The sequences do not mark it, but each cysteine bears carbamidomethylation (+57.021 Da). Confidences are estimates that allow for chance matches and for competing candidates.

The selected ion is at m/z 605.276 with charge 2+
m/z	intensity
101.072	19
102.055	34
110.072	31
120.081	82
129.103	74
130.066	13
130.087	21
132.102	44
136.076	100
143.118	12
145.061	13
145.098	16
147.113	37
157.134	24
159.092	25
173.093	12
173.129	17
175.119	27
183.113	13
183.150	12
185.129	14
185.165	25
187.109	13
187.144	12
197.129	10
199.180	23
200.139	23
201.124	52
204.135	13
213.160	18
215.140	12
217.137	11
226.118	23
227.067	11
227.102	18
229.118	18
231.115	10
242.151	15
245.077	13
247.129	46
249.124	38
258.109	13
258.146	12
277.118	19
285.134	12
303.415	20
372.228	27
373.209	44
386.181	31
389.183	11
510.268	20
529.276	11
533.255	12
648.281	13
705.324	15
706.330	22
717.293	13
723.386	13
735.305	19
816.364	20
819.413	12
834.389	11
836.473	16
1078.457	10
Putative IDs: {"TFHFDSVEDI": "almost certain, 99%"}
Modifications: none; Intensity explained: 30%; Cleavages seen: 8 of 9; Precursor neutral mass: 1208.537 Da; Termini: one end was not made by the enzyme; Order taken from the database: T1-F2
Assignments:
| m/z | ion |
|---|---|
| 102.055 | imm E |
| 110.072 | imm H |
| 120.081 | imm F |
| 132.102 | y1 |
| 229.118 | y2-18 |
| 231.115 | b2-18 |
| 247.129 | y2 |
| 249.124 | b2 |
| 386.181 | b3 |
| 533.255 | b4 |
| 648.281 | b5 |
| 717.293 | b6-18 |
| 735.305 | b6 |
| 816.364 | b7-18 |
| 834.389 | b7 |
| 1078.457 | b9 |

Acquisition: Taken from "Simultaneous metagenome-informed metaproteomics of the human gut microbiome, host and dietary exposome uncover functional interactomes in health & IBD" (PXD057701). Species listed for the study: Homo sapiens and Mus musculus. Peptides were produced with trypsin as the protease. The fragmentation method was HCD.